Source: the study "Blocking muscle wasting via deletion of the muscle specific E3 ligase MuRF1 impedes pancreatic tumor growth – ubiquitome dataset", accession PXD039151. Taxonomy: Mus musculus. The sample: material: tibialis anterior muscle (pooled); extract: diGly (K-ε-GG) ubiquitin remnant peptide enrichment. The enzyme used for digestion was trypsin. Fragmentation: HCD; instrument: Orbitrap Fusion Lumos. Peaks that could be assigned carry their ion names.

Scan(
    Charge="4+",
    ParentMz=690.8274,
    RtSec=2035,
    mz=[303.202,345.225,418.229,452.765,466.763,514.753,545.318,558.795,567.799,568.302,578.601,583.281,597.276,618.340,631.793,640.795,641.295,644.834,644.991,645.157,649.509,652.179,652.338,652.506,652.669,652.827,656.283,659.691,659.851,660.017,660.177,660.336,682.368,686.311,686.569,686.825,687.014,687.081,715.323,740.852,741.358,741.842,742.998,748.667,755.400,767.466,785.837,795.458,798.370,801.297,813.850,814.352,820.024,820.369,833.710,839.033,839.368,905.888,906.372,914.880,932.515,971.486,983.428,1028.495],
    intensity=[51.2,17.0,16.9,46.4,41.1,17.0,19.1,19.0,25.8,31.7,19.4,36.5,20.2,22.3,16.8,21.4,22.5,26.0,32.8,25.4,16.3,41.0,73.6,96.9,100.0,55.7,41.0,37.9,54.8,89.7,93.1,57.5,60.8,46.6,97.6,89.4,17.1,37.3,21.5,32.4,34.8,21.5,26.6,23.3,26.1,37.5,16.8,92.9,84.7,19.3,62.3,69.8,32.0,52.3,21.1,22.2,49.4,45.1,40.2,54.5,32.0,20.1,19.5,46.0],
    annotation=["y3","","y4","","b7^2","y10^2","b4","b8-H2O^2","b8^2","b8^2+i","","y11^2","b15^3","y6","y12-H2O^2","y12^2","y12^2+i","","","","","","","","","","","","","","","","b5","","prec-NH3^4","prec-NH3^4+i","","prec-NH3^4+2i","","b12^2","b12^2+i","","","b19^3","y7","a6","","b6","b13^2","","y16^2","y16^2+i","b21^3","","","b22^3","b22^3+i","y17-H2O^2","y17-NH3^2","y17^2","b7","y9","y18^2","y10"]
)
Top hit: LRQFHLHW[Oxidation]GSSDDHGSEHTVDGVK [strong, 90%]
Modifications: oxidation on W8; Intensity explained: 56%; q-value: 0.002; Source protein: Carbonic anhydrase 3 (Ca3, P16015)